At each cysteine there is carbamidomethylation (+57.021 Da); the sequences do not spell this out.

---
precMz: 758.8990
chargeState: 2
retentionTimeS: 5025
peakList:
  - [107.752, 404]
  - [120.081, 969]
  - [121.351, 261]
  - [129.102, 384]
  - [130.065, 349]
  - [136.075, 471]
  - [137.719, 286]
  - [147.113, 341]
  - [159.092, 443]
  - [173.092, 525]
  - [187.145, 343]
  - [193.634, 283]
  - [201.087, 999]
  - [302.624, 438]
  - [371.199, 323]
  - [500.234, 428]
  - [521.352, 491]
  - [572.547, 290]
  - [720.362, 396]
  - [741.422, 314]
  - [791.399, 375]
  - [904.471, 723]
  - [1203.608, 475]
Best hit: AELDALLAMEELAK
How sure: 99%
Lower-ranked matches: none in contention
Chemical formula: C66H113N15O23S
Error: -1.3 ppm
Cleavages seen: 7 of 13
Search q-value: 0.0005
Residues the ladder does not order: A1-E2, D4-A5, M9-A13
Identified fragments: 129.102 y1-H2O, 147.113 y1, 173.092 a2, 201.087 b2, 500.234 b5, 720.362 y6, 791.399 y7, 904.471 y8, 1203.608 y11

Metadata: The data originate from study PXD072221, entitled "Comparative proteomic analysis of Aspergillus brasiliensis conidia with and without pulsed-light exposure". This one is from Aspergillus brasiliensis CBS 101740. Sample details: strain: CBS 101740; material: conidia; treatment: untreated control; dose: 0 J/cm2. The digest was prepared with trypsin. The experiment used Q Exactive HF as its mass spectrometer.